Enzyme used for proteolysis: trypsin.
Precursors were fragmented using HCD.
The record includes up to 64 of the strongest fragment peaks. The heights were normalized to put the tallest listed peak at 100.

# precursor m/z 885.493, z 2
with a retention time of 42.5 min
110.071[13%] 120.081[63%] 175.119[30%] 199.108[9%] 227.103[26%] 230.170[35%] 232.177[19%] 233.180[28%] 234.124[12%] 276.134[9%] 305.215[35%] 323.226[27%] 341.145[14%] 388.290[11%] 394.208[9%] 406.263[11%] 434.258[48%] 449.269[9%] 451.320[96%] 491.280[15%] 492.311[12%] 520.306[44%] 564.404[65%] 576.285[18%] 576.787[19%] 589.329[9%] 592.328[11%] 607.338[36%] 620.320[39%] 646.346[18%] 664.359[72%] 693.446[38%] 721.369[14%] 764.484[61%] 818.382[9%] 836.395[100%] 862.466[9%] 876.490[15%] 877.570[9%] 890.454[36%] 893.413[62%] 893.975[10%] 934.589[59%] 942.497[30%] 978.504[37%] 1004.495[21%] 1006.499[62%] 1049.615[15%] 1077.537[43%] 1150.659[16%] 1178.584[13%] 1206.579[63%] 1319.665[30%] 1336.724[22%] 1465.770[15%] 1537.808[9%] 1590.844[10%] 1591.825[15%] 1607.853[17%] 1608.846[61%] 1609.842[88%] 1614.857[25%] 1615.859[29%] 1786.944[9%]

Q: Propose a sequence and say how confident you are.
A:
#1 (+304.21)-EGETDGIAELK(+304.21), high, 99%

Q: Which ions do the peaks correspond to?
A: 305.215 (cleaved tag); 406.263 (a1); 434.258 (b1); 451.320 (y1); 491.280 (b2); 564.404 (y2); 592.328 (a3); 620.320 (b3); 693.446 (y3); 721.369 (b4); 764.484 (y4); 818.382 (b5-H2O); 836.395 (b5); 876.490 (parent-H2O++); 877.570 (y5); 893.413 (b6); 934.589 (y6); 978.504 (a7); 1006.499 (b7); 1049.615 (y7); 1077.537 (b8); 1150.659 (y8); 1178.584 (a9); 1206.579 (b9); 1319.665 (b10); 1336.724 (y10)

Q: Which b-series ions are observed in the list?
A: b1, b2, b3, b4, b5, b6, b7, b8, b9 and b10.

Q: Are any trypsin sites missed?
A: No site was missed.

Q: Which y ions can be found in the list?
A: y1, y2, y3, y4, y5, y6, y7, y8 and y10.

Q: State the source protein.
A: Zinc phosphodiesterase ELAC protein 1 (ELAC1, Q9H777), residues 326 to 336.